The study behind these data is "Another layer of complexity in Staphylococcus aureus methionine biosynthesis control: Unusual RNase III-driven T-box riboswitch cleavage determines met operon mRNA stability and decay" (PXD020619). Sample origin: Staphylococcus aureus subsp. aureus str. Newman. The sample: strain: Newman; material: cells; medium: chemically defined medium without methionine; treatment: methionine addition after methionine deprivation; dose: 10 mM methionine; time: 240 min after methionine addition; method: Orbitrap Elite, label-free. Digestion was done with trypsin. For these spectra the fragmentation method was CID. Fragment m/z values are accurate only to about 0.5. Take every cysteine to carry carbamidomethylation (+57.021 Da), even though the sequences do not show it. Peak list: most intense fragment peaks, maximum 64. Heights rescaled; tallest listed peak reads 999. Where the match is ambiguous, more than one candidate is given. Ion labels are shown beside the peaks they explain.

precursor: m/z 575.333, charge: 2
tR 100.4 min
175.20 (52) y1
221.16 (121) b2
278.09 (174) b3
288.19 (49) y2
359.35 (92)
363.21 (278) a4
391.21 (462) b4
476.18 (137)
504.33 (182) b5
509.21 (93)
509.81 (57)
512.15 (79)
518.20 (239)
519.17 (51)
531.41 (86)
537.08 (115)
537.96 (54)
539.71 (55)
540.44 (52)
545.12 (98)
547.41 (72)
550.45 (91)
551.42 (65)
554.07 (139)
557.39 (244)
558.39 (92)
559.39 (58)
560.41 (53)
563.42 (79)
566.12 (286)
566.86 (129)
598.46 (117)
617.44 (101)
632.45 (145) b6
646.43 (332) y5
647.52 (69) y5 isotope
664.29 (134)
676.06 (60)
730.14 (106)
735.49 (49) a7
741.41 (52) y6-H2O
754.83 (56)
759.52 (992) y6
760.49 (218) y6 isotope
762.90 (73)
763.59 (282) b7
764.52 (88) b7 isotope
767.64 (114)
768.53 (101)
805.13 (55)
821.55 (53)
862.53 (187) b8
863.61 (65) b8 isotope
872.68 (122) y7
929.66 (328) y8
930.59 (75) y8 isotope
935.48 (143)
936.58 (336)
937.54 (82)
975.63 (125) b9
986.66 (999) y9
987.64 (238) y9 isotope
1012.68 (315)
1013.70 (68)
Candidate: [+26.0157]-HGGILQMVLR - high
Monoisotopic mass: 1148.6488 Da; Intensity explained: 56%; Bonds covered: 9 of 9; Stretches of unproven order: none